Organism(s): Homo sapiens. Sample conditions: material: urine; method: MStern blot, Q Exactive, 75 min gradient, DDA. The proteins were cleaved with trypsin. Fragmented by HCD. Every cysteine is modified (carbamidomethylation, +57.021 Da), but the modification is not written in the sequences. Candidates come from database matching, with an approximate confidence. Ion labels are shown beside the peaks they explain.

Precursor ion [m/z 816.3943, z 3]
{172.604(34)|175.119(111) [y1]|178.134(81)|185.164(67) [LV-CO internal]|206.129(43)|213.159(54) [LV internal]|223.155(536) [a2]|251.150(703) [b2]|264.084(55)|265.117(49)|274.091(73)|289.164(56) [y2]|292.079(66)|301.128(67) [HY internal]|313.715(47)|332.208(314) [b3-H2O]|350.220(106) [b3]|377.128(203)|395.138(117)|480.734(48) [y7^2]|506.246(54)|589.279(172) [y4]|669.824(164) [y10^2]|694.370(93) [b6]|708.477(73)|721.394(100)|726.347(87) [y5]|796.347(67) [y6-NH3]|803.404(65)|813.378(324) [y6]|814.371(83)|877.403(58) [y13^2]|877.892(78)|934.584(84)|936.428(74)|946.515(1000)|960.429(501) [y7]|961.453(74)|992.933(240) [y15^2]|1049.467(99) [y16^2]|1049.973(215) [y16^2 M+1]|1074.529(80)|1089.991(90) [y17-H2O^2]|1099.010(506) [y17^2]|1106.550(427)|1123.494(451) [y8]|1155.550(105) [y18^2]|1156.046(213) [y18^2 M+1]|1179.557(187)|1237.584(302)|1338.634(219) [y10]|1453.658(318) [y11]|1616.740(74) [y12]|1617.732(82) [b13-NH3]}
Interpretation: HLVLACHYDSKYFSHWNNR, probability 90%
Modified residues: only the fixed ones
Formula: C111H155N33O29S
Cleavages seen: 15 of 18
Organism: Homo sapiens
Measured neutral mass: 2446.161 Da